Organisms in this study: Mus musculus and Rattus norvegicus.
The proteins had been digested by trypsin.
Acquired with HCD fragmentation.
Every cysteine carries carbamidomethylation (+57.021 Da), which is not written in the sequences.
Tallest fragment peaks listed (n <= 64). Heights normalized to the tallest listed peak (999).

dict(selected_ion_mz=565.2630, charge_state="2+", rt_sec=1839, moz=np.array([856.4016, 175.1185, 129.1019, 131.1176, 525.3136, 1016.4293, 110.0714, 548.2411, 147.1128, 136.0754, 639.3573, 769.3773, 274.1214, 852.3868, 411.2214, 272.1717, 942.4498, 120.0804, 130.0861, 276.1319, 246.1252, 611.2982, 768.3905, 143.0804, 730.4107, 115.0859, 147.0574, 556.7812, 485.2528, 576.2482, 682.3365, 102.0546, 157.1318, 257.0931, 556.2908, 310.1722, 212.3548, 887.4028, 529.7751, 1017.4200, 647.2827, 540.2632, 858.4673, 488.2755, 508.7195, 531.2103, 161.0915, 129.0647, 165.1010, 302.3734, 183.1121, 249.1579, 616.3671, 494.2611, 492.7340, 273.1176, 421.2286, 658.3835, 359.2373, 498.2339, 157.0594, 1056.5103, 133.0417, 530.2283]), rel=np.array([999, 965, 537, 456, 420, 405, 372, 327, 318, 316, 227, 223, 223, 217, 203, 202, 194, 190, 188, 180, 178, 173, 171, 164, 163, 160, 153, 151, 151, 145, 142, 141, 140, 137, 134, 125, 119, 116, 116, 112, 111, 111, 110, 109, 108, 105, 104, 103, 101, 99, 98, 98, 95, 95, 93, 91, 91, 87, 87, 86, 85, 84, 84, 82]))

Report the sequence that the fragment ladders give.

A precursor at m/z 565.2630 with charge 2+ means a neutral mass of 1128.511 Da.

y ladder (C-terminus first), start = water + proton (19.018):
y1 147.1128: +128.0950 = K
y2 310.1722: +163.0594 = Y
y3 411.2214: +101.0492 = T
y4 540.2632: +129.0418 = E
y5 611.2982: +71.0350 = A
y6 682.3365: +71.0383 = A
y7 769.3773: +87.0408 = S
y8 856.4016: +87.0243 = S
y9 1016.4293: +160.0277 = C(+57.02)
Delta mass, final y ion to intact peptide (MH+): 113.09 = L/I

We match the spectrum to ICSSAAETYK, calculated mass 1128.512 Da. The steps do not tell L from I, so the letters chosen there are not shown by the ladders.

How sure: 99%
Peak labels: y_1 = 147.1128, y_2 = 310.1722, y_3 = 411.2214, y_4 = 540.2632, y_5 = 611.2982, y_6 = 682.3365, y_7 = 769.3773, y_8 = 856.4016, y_9 = 1016.4293, y_9^2 = 508.7195, b_2 = 274.1214, y_1-H2O = 129.1019, y_1-NH3 = 130.0861, a_2 = 246.1252, immonium E = 102.0546, immonium C(cam) = 133.0417, immonium Y = 136.0754, y_9 isotope = 1017.4200